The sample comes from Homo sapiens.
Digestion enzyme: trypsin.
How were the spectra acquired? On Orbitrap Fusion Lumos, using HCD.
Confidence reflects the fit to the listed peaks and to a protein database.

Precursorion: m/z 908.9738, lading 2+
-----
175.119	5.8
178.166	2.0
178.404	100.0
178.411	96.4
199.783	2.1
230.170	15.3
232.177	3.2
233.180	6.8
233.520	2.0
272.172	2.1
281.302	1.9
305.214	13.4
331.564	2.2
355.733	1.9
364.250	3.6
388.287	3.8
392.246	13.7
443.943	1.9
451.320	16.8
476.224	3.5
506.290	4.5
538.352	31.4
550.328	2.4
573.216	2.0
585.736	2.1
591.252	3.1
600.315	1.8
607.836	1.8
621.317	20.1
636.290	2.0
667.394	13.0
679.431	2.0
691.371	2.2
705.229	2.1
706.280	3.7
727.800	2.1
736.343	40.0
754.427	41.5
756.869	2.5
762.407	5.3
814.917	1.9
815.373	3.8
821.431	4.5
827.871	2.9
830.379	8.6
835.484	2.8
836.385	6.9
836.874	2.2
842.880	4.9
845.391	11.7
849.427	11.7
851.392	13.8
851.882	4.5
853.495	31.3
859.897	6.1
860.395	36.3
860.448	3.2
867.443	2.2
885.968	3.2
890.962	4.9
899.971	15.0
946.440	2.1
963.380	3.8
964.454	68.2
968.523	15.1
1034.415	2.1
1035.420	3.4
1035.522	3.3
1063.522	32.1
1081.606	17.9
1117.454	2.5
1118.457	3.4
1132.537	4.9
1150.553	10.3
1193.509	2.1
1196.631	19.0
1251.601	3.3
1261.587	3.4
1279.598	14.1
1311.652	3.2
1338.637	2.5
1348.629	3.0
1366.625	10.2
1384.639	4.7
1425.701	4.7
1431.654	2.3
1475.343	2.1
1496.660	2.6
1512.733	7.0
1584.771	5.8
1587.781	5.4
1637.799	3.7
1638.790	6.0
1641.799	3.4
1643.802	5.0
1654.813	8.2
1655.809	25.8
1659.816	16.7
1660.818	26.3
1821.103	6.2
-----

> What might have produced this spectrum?
- (tmtpro)-SNDDLDVSESK(tmtpro) (99%)

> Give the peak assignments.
[(964.454, "b6"), (754.427, "y4"), (736.343, "b4"), (1063.522, "b7"), (538.352, "y2"), (853.495, "y5"), (621.317, "b3"), (1196.631, "y8"), (1081.606, "y7"), (451.320, "y1"), (968.523, "y6"), (899.971, "precursor-18^2"), (1279.598, "b9"), (392.246, "b1"), (305.214, "cleaved tag"), (667.394, "y3"), (849.427, "b5"), (1150.553, "b8"), (1366.625, "b10"), (1132.537, "b8-18"), (1425.701, "y10"), (821.431, "a5"), (506.290, "b2"), (364.250, "a1"), (1261.587, "b9-18"), (1035.522, "a7"), (1251.601, "a9"), (1311.652, "y9"), (1348.629, "b10-18"), (835.484, "y5-18"), (1338.637, "a10"), (946.440, "b6-18")]

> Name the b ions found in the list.
b1, b2, b3, b4, b5, b6, b7, b8, b9 and b10.

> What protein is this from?
NAD-dependent protein deacetylase sirtuin-1 (SIRT1, Q96EB6), residues 562 to 572.